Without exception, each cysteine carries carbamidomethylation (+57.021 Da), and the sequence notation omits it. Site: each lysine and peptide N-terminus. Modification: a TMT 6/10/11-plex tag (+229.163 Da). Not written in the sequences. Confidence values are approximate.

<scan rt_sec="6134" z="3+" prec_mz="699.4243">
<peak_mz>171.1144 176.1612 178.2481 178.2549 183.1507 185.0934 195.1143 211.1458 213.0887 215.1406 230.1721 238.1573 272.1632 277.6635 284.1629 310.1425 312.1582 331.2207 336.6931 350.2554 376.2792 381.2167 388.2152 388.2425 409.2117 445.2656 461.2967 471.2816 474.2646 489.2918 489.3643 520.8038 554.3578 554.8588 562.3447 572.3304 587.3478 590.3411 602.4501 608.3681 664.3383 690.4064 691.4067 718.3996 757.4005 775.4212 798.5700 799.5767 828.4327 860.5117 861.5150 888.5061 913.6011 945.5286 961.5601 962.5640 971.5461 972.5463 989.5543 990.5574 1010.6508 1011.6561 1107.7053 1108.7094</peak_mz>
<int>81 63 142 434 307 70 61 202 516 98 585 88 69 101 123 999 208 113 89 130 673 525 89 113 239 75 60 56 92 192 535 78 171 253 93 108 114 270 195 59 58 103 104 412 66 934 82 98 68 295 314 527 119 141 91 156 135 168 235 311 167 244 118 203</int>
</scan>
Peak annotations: 376.2792 = y_1, 489.3643 = y_2, 602.4501 = y_3, 350.2554 = y_4^2, 798.5700 = y_5, 913.6011 = y_6, 1010.6508 = y_7, 1107.7053 = y_8, 554.3578 = y_8^2, 331.2207 = b_1, 388.2425 = b_2, 489.2918 = b_3, 590.3411 = b_4, 718.3996 = b_5, 775.4212 = b_6, 888.5061 = b_7, 989.5543 = b_8, 471.2816 = b_3-18, 572.3304 = b_4-18, 971.5461 = b_8-18, 461.2967 = a_3, 562.3447 = a_4, 690.4064 = a_5, 860.5117 = a_7, 961.5601 = a_8, 272.1632 = int(GLT), 310.1425 = int(PPD), 312.1582 = int(PDV), 409.2117 = int(PPDV), 230.1721 = intact tag, 861.5150 = a_7+i
Plausible peptides:
* TGTTQGLTPPDVPLLK | near certain
Modified residues: only the fixed ones | Elemental formula: C89[13C]8H164N20[15N]2O28 | Theoretical neutral mass: 2095.2295 Da | Precursor error: +10.3 ppm | Intensity explained: 61% | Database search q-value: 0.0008 | From protein: AMMECR1 domain protein (Dhaf_2680, B8FW94) | Residues: 269-284 | Species: Desulfitobacterium hafniense | Measured neutral mass: 2095.251 Da

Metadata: Organism of origin: Desulfitobacterium hafniense DCB-2. Conditions of this sample: strain: DCB-2; material: cells; extract: OFF-Gel peptide fraction; fraction: 06. Cleaved with trypsin. Recorded with HCD fragmentation (instrument: Orbitrap Fusion Lumos).